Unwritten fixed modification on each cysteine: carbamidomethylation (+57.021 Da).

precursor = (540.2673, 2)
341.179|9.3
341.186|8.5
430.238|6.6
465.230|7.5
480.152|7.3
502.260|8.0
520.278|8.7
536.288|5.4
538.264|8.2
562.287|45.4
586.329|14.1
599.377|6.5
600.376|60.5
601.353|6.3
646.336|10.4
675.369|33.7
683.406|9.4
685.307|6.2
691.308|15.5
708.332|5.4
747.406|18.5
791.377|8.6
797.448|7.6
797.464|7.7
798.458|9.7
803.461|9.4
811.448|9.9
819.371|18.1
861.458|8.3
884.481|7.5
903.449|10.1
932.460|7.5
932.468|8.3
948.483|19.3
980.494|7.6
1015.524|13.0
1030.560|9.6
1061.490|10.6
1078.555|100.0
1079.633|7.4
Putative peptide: MSNM(ox)PTAAIK
ID confidence: good, 90%
Modified residues: oxidation on M4
Chemical formula: C44H78N12O15S2
Matched intensity: 24%
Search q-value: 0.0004
Measured neutral mass: 1078.520 Da
Labelled peaks:
480.152  b4
600.376  y6
683.406  y7-CH4SO
747.406  y7
797.448  y8-CH4SO
861.458  y8
884.481  y9-CH4SO
948.483  y9

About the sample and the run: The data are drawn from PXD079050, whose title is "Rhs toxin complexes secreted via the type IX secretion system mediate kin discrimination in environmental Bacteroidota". The sample under study is from Chryseobacterium nematophagum. Conditions of this sample: material: culture supernatant (secreted proteins); time: overnight culture; extract: TCA precipitation. Cleavage enzyme: trypsin. The data come from timsTOF HT.